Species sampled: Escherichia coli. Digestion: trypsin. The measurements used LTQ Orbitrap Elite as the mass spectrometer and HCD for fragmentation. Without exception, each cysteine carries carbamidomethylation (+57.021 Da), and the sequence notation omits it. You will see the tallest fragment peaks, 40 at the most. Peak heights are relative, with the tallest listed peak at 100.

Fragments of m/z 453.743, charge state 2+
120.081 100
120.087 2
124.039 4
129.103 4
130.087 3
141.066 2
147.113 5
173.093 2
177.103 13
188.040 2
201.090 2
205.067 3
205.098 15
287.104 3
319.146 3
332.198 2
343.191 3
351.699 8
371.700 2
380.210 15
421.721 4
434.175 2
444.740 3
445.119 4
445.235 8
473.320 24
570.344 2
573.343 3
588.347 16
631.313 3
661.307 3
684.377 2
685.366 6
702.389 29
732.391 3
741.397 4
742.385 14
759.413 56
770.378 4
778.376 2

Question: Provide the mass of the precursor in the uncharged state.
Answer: 905.471 Da, found by subtracting 1.00728 from the m/z and multiplying the difference by 2.

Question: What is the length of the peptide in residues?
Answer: Residues: 8.

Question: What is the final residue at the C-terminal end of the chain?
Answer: That is lysine (K).

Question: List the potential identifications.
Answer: FGNDARVK - near certain, 99%

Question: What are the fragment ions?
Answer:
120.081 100 immonium F
120.087 2 n/a
124.039 4 n/a
129.103 4 y1-H2O
130.087 3 y1-NH3
141.066 2 n/a
147.113 5 y1
173.093 2 n/a
177.103 13 a2
188.040 2 n/a
201.090 2 n/a
205.067 3 n/a
205.098 15 b2
287.104 3 internal GND
319.146 3 n/a
332.198 2 n/a
343.191 3 n/a
351.699 8 y6²⁺
371.700 2 y7-NH3²⁺
380.210 15 y7²⁺
421.721 4 n/a
434.175 2 n/a
444.740 3 parent-H2O²⁺
445.119 4 n/a
445.235 8 parent-NH3²⁺
473.320 24 y4
570.344 2 n/a
573.343 3 n/a
588.347 16 y5
631.313 3 n/a
661.307 3 b6
684.377 2 y6-H2O
685.366 6 y6-NH3
702.389 29 y6
732.391 3 n/a
741.397 4 y7-H2O
742.385 14 n/a
759.413 56 y7
770.378 4 n/a
778.376 2 n/a

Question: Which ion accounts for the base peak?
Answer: m/z 120.081 represents immonium F, namely the immonium ion of phenylalanine.

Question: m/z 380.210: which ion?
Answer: m/z 380.210 is y7²⁺: the last 7 residues (GNDARVK), charge 2+.

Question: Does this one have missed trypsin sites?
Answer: n = 1; after R6.